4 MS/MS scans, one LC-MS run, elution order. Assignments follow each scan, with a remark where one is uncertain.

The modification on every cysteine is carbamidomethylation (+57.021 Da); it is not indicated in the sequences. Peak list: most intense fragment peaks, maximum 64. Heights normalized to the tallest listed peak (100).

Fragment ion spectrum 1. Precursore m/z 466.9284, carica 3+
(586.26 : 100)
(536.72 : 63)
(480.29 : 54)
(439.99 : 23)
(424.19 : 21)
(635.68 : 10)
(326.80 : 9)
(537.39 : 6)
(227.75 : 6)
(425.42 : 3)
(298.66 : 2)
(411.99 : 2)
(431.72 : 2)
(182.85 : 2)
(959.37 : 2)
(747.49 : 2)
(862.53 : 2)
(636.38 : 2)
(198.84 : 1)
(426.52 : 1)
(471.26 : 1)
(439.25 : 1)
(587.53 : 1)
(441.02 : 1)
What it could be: {"GAVVLPN(+0.98)GTGKTQR": 0.85}
Molecular formula: C59H103N19O20
Theoretical neutral mass: 1397.7627 Da
Bonds covered: 6 of 13
Fragment assignments:
586.26 → y11++
536.72 → y10++
480.29 → y9++
439.99 → b5
424.19 → y12+++
635.68 → y12++
326.80 → b7++
537.39 → b6
431.72 → y8++
959.37 → y9
441.02 → b5 M+1

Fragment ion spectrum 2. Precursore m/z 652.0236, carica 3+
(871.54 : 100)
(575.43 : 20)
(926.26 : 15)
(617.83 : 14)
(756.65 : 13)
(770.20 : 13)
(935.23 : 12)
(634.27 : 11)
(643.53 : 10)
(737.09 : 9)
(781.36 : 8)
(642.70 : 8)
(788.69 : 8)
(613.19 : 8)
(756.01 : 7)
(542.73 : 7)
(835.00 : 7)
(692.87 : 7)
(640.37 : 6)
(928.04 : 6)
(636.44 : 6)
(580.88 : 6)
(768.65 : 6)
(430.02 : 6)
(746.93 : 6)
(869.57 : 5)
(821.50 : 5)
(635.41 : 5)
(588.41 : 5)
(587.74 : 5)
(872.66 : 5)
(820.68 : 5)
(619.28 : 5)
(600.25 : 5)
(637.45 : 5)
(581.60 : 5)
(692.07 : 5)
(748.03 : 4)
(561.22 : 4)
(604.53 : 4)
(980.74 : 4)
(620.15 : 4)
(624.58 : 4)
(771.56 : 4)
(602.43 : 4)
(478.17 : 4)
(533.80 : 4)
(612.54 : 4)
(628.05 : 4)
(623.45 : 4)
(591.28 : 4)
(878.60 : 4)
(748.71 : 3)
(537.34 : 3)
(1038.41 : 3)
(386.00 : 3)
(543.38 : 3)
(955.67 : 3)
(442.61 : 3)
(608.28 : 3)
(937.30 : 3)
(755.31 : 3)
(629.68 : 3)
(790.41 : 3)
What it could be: {"VLTEQALN(+0.98)EGKPANIVEK": 0.85}
Molecular formula: C85H144N22O30
Theoretical neutral mass: 1953.0419 Da
Bonds covered: 5 of 17
Fragment assignments:
871.54 → y16++
575.43 → y16-H2O+++
756.65 → y14++
770.20 → y7
781.36 → b15-H2O++
602.43 → y5
955.67 → y9

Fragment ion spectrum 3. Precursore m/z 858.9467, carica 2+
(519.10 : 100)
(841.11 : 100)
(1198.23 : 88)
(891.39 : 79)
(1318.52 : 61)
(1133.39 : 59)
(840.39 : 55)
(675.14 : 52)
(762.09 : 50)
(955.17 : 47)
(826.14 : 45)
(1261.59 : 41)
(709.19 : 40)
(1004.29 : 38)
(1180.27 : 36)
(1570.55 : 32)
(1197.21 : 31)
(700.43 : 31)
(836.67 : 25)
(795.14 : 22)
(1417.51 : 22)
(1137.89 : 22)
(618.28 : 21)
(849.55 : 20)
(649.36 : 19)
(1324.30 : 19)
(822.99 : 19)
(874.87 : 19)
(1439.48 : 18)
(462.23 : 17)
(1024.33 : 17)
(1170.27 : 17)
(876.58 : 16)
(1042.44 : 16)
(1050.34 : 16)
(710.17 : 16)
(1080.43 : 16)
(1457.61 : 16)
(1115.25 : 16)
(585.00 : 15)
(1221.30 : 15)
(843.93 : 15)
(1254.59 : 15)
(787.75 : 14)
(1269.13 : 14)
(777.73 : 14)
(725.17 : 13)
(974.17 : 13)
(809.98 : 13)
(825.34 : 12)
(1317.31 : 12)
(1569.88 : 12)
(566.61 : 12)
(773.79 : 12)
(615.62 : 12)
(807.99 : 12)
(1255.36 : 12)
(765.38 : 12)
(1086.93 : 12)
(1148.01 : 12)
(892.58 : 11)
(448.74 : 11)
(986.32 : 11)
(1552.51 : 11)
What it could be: {"GIEVGQQ(+0.98)IESGVGSDIK": 0.80, "GIEVGQ(+0.98)QIESGVGSDIK": 0.15}
Same sequence; the site is what is uncertain.
Fragment assignments, taking the likeliest candidate:
519.10 → y5
1198.23 → b12
891.39 → y9
1318.52 → y13
1133.39 → y11
675.14 → y7
762.09 → y8
955.17 → b9
826.14 → b8
1261.59 → y12
709.19 → y14++
1004.29 → y10
1570.55 → b16
1417.51 → y14
618.28 → y6
849.55 → precursor-H2O++
1324.30 → b14-H2O
1439.48 → b15-H2O
462.23 → y4
1024.33 → b10-H2O
1042.44 → b10
1457.61 → b15
773.79 → y15++
892.58 → y9 M+1
986.32 → y10-H2O
1552.51 → b16-H2O

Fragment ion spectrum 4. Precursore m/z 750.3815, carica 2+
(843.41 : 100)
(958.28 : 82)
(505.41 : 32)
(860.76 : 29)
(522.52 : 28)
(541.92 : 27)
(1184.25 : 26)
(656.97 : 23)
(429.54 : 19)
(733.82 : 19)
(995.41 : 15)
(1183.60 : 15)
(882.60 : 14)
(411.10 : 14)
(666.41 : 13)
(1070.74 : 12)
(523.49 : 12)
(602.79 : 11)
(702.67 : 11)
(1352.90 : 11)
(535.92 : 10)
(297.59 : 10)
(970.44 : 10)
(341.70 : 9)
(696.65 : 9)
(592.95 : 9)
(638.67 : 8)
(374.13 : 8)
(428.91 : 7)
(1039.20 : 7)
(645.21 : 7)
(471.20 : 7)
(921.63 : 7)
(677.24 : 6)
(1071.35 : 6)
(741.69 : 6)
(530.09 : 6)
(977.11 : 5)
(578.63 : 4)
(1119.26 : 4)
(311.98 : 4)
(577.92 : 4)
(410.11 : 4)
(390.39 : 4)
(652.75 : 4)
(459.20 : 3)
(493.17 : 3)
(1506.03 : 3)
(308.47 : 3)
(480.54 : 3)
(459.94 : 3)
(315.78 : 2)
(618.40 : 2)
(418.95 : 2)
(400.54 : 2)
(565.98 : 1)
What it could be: {"EWLLDPQLN(+0.98)GSAR": 0.95}
Molecular formula: C66H102N18O22
Theoretical neutral mass: 1498.7416 Da
Bonds covered: 7 of 12
Fragment assignments:
843.41 → y8
958.28 → y9
505.41 → y5
541.92 → b4
1184.25 → y11
656.97 → b5
995.41 → b8
411.10 → b3-H2O
592.95 → y11++
374.13 → y7++
428.91 → b3
1071.35 → y10
618.40 → y6

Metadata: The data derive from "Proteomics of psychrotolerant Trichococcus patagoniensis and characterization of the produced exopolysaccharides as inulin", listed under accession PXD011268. The origin of the sample is Trichococcus patagoniensis. The sample: strain: DSM 18806T; material: cells; treatment: growth at 30 °C; extract: French press lysate, in-gel tryptic digest; fraction: gel slice c. Digestion protease: trypsin. Mass spectrometer LTQ Orbitrap, fragmentation CID. Fragments were measured at unit resolution, so match them within 0.5 m/z.